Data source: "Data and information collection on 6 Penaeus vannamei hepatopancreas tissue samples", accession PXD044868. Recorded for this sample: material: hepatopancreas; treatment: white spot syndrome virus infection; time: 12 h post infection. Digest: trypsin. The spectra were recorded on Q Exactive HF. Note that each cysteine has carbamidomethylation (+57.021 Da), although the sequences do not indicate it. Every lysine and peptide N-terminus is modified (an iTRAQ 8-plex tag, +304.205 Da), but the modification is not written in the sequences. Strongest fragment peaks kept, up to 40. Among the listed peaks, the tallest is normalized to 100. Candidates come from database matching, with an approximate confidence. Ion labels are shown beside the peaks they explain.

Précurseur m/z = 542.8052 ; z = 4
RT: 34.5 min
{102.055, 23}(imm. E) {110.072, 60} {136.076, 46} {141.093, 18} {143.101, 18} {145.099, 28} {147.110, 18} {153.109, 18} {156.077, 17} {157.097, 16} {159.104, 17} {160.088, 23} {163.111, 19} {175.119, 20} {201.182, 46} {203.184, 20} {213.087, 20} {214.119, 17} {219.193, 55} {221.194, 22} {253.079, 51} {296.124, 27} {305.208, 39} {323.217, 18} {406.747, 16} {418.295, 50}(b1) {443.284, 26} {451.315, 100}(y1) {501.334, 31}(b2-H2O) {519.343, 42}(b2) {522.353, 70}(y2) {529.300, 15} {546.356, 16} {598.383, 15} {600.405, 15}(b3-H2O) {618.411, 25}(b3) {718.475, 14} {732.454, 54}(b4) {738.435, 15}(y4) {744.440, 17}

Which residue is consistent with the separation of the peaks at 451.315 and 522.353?
They sit 71.038 apart, and that matches alanine (A) (residue mass 71.037).

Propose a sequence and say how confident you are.
LTVNPDTGLSQSEAK
Confidence: firm, 99%

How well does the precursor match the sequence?
The mass error is -1.3 ppm, as the calculated m/z is 542.8059.

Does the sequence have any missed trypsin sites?
It has none.

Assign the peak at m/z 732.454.
At m/z 732.454 the ion is b4, which denotes the first 4 residues (LTVN), charge 1+.